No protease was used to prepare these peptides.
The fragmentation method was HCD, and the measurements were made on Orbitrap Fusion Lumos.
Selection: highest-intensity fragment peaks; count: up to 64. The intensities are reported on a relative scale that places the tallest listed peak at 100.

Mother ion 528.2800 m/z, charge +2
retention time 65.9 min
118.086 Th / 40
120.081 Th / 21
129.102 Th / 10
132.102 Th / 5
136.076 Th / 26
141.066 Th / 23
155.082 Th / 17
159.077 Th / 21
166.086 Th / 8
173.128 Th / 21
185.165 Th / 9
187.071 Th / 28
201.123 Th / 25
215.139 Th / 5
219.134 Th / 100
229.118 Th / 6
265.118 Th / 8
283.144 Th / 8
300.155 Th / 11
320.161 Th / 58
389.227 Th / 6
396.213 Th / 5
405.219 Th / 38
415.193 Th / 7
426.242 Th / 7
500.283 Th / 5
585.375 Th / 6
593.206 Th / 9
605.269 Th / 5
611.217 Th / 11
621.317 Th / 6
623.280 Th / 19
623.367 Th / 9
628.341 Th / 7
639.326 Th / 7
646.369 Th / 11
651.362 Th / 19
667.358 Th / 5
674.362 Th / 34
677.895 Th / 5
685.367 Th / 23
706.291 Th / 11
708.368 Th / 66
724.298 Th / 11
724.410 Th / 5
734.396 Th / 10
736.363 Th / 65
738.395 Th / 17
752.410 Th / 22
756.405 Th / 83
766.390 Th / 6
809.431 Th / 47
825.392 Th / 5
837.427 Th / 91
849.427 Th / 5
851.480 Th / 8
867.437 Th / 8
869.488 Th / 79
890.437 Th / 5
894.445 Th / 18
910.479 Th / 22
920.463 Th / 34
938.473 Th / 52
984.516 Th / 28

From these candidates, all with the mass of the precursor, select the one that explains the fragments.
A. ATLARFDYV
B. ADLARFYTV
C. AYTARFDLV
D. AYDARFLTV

Answer: B
b and y ion matches: 3 for A, 11 for B, 4 for C and 5 for D.

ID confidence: 99%
Peak labels:
118.086,y1 +V
219.134,y2 +T
685.367,y5 +RFY
756.405,y6 +A
869.488,y7 +L
984.516,y8 +D
187.071,b2 +AD
300.155,b3 +L
674.362,b6 +ARF
837.427,b7 +Y
938.473,b8 +T
201.123,y2-H2O
667.358,y5-H2O
738.395,y6-H2O
851.480,y7-H2O
426.242,y7-H2O^2+
920.463,b8-H2O
159.077,a2
646.369,a6
809.431,a7
910.479,a8
229.118,DL internal
265.118,YT internal
120.081,imm(F)
136.076,imm(Y)